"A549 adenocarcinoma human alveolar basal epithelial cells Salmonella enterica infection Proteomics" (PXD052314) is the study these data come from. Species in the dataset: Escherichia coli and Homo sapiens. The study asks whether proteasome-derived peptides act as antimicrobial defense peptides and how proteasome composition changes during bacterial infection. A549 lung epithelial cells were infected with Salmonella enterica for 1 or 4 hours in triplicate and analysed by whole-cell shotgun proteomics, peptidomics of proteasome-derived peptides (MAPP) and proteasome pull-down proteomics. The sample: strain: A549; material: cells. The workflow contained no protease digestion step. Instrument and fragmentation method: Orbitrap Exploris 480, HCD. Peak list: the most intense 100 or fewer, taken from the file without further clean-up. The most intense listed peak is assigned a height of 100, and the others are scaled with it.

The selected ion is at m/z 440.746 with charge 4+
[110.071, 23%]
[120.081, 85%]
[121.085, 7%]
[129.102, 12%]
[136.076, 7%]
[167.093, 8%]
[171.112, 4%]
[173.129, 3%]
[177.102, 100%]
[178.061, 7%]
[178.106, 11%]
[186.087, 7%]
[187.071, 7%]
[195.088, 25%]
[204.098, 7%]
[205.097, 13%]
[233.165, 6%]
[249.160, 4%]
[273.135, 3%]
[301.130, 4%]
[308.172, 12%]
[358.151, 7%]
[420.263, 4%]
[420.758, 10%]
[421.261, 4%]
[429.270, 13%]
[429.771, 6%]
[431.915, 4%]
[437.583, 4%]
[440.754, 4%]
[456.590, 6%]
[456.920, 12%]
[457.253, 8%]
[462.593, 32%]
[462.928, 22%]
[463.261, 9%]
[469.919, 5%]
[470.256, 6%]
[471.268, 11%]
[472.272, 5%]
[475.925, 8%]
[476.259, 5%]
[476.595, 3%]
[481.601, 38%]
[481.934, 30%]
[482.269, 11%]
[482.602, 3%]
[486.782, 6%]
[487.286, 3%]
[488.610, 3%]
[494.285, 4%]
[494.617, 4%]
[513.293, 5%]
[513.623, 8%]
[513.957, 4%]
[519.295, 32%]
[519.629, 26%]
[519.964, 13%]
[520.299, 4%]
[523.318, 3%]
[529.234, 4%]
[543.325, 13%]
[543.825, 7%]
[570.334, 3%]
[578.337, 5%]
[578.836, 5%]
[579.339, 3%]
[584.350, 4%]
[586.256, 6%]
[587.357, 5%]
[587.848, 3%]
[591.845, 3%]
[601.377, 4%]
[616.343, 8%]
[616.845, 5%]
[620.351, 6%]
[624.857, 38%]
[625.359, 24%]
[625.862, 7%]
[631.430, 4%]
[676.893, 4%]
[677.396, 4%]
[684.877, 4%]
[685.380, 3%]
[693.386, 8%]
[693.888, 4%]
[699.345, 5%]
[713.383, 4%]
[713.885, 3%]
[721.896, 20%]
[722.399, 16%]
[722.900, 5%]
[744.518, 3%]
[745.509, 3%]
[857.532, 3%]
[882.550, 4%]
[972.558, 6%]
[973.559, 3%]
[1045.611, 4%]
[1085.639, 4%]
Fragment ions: y2 204.098, y5 601.377, y7 857.532, y7^2+ 429.270, y8 972.558, y8^2+ 486.782, y9 1085.639, y9^2+ 543.325, y10^2+ 624.857, y11^2+ 693.386, y11^3+ 462.593, y12^2+ 721.896, y12^3+ 481.601, y13^3+ 519.295, b2 205.097, y2-H2O 186.087, y2-NH3 187.071, y5-NH3 584.350, y7-NH3^2+ 420.758, y10-NH3^2+ 616.343, y11-NH3^2+ 684.877, y12-NH3^2+ 713.383, a2 177.102, internal-GH-CO 167.093, internal-IG 171.112, internal-GH 195.088, internal-HY-CO 273.135, internal-HY 301.130, internal-IGH 308.172, internal-GHY 358.151, Imm-H 110.071, Imm-F 120.081, Imm-Y 136.076, Imm-F iso1 121.085, a2 iso1 178.106, y7-NH3^2+ iso1 421.261, y7^2+ iso1 429.771, y11^3+ iso1 462.928, y11^3+ iso2 463.261, y12^3+ iso1 481.934, y12^3+ iso2 482.269, y12^3+ iso3 482.602, y8^2+ iso1 487.286, y13^3+ iso1 519.629, y13^3+ iso2 519.964, y13^3+ iso3 520.299, y9^2+ iso1 543.825, y10-NH3^2+ iso1 616.845, y10^2+ iso1 625.359, y10^2+ iso2 625.862, y11-NH3^2+ iso1 685.380, y11^2+ iso1 693.888, y12-NH3^2+ iso1 713.885, y12^2+ iso1 722.399, y12^2+ iso2 722.900, y8 iso1 973.559
Peptide: GFIGHYLDQKRLKQG
How sure: 99%
Modified residues: none
Elemental formula: C80H126N24O21
Matched intensity: 78%
Bonds covered: 9 of 14
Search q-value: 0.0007
Species: Homo sapiens
Neutral mass: 1758.955 Da
Residues the ladder does not order: G1-F2, Q9-K10, R11-K13, Q14-G15